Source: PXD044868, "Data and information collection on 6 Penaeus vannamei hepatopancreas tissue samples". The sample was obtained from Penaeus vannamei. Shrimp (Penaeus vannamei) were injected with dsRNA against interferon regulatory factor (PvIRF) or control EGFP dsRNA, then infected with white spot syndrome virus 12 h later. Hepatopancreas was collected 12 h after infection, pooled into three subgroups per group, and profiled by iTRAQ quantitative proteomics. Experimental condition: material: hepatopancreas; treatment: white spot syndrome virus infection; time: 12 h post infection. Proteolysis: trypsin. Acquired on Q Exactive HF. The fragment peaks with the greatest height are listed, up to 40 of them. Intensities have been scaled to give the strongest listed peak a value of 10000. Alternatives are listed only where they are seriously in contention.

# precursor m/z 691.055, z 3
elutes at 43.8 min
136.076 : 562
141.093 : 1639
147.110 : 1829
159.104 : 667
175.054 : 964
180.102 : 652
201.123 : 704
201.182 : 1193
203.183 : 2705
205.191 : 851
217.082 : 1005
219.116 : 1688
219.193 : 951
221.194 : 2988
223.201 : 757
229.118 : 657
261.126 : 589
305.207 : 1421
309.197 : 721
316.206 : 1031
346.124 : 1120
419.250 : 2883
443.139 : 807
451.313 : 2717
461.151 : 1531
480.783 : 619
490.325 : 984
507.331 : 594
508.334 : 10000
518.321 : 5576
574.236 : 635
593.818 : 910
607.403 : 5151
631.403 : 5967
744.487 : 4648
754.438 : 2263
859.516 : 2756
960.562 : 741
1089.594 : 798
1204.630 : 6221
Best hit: [iTRAQ8plex]-NVLIDTEDIM[Oxidation]VGK[iTRAQ8plex] (prob. 99%)
PTMs: an iTRAQ 8-plex tag on the N-terminus, oxidation on M10 and an iTRAQ 8-plex tag on K13
Chemical formula: C76[13C]14H155N21[15N]2O29S
Theoretical neutral mass: 2070.1492 Da
Share of listed intensity explained: 70%
Bonds covered: 12 of 12
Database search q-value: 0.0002
Protein: VCBS repeat-containing protein (C7M84_000906, A0A423TV85)
Protein's organism: Penaeus vannamei
Residues whose order the peaks leave open: none
Interpreted peaks: int(ID-CO) = 201.123, int(DT) = 217.082, int(ID) = 229.118, int(IM[Oxidation]) = 261.126, int(DTE) = 346.124, b1 = 419.250, y1 = 451.313, int(DTED) = 461.151, a2 = 490.325, y2 = 508.334, b2 = 518.321, y3 = 607.403, b3 = 631.403, b4 = 744.487, y4 = 754.438, b5 = 859.516, b6 = 960.562, b7 = 1089.594, b8 = 1204.630